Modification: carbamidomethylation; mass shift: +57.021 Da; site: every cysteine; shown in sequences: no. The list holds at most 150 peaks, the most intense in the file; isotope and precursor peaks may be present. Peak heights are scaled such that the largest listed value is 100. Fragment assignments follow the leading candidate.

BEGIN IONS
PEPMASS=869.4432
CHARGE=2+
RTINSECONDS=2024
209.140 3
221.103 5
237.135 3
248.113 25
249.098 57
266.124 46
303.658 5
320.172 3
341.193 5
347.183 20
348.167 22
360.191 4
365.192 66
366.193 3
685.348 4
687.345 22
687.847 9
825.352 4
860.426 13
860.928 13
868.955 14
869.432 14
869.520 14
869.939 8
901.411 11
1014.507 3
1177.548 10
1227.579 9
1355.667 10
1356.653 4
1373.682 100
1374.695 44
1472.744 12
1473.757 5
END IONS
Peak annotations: y3 = 341.193 | y6 = 685.348 | y8 = 901.411 | y9 = 1014.507 | y10 = 1177.548 | y12 = 1373.682 | y12²⁺ = 687.345 | y13 = 1472.744 | b2 = 266.124 | b3 = 365.192 | y12-H2O = 1355.667 | y12-NH3 = 1356.653 | b2-H2O = 248.113 | b2-NH3 = 249.098 | b3-H2O = 347.183 | b3-NH3 = 348.167 | precursor-H2O²⁺ = 860.426 | precursor²⁺ = 869.432 | internal HV-CO = 209.140 | internal HV = 237.135 | internal PVY = 360.191 | b3 M+1 = 366.193 | y12²⁺ M+1 = 687.847 | precursor-H2O²⁺ M+1 = 860.928 | precursor²⁺ M+1 = 869.939 | y12 M+1 = 1374.695 | y13 M+1 = 1473.757
Match: QHVPVYISENMVGHK (99%)
PTMs: none
Calculated monoisotopic mass: 1736.8668 Da
Precursor mass error: +2.9 ppm
Intensity explained: 91%
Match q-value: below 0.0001

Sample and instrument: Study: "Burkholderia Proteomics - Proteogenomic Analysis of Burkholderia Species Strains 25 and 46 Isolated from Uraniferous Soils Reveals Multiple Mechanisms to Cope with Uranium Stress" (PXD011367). Sample from Burkholderia sp. H5.7(2011). Conditions of this sample: strain: SRS-46; genome: SAMN08567954; material: cells; treatment: uranyl nitrate; dose: 1000 µM uranium; time: 1 day; medium: 4 M medium with 0.04% yeast extract. Proteins were proteolysed with trypsin. The instrument was Q Exactive.